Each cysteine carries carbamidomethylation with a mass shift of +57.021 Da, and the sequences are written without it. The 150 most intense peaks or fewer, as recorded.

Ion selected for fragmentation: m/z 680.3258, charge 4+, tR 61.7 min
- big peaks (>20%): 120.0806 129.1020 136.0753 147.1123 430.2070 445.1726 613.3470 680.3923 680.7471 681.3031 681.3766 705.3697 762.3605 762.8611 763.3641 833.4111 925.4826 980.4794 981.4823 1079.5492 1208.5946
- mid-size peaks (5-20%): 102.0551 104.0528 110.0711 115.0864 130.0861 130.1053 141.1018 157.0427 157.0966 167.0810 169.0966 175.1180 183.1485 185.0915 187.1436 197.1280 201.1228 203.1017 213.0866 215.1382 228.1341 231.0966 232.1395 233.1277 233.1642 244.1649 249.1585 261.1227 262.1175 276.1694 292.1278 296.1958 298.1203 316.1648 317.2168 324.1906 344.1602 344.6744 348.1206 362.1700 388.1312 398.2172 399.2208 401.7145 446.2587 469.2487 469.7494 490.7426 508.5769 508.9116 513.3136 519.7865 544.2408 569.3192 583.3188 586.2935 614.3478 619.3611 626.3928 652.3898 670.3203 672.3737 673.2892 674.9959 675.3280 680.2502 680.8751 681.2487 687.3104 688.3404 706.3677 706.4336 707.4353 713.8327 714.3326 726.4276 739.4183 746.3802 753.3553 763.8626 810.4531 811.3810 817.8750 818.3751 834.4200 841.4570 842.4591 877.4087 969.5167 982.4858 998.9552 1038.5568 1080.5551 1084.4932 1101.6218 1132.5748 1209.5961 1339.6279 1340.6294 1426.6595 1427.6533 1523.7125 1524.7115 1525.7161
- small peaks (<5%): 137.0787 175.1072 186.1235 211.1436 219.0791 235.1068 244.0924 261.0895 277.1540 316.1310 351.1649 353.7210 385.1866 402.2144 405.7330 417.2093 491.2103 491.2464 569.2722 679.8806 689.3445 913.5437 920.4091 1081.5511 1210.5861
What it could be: {"FKPAFNPYTEPSMEVFSYHEGLK": "99%"}
Modifications: none | Formula: C128H180N28O36S | Calculated mass: 2717.2836 Da | Intensity explained: 60% | Bonds covered: 16 of 22 | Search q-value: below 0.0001 | Source protein: phenylalanine--tRNA ligase (LOC116287962, A0A6P8HDA5) | Precursor neutral mass: 2717.274 Da | Residues the ladder does not order: F1-K2, P3-N6, T9-E10, G21-L22
Annotated peaks: 102.06: imm. E, 104.05: imm. M, 110.07: imm. H, 120.08: imm. F, 129.10: y1-H2O, 130.09: y1-NH3, 130.11: y1-H2O isotope, 136.08: imm. Y, 137.08: imm. Y isotope, 141.10: internal PA-CO, 147.11: y1, 157.10: internal PS-CO, 167.08: internal PS-H2O, 169.10: internal PA, 185.09: internal PS, 203.10: internal TE-CO, 213.09: internal TE-H2O, 219.08: internal SM, 231.10: internal TE, 233.13: internal PY-CO, 235.11: internal FS, 261.09: internal ME, 261.12: internal PY, 262.12: internal FN, 276.17: b2, 298.12: internal PSM-H2O, 316.13: internal PSM, 316.16: internal PAF, 317.22: y3, 344.16: internal PYT-H2O, 344.67: b6-NH3++, 348.12: internal SME, 362.17: internal PYT, 401.71: b7++, 402.21: b7++ isotope, 417.21: y7++, 430.21: internal PAFN, 445.17: internal EPSM, 446.26: y4, 490.74: y8++, 491.21: internal PYTE, 491.25: y8++ isotope, 508.58: y13+++, 508.91: y13+++ isotope, 544.24: internal PSMEV, 583.32: y5, 670.32: y11++, 688.34: b6-NH3, 689.34: b6-NH3 isotope, 705.37: b6, 706.37: b6 isotope, 713.83: y12++, 714.33: y12++ isotope, 746.38: y6, 753.36: y13-H2O++, 762.36: y13++, 762.86: y13++ isotope, 763.36: y13++ 2nd isotope, 763.86: y13++ 3rd isotope, 817.88: y14-H2O++, 818.38: y14-NH3++, 833.41: y7, 834.42: y7 isotope, 877.41: y15++, 980.48: y8, 981.48: y8 isotope, 982.49: y8 2nd isotope, 998.96: y17-NH3++, 1079.55: y9, 1080.56: y9 isotope, 1081.55: y9 2nd isotope, 1208.59: y10, 1209.60: y10 isotope, 1339.63: y11, 1340.63: y11 isotope, 1426.66: y12, 1427.65: y12 isotope, 1523.71: y13, 1524.71: y13 isotope, 1525.72: y13 2nd isotope

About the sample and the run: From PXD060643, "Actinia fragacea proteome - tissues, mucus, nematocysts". organism=Actinia fragacea. Cleavage enzyme: trypsin. The experiment used Q Exactive HF as its mass spectrometer.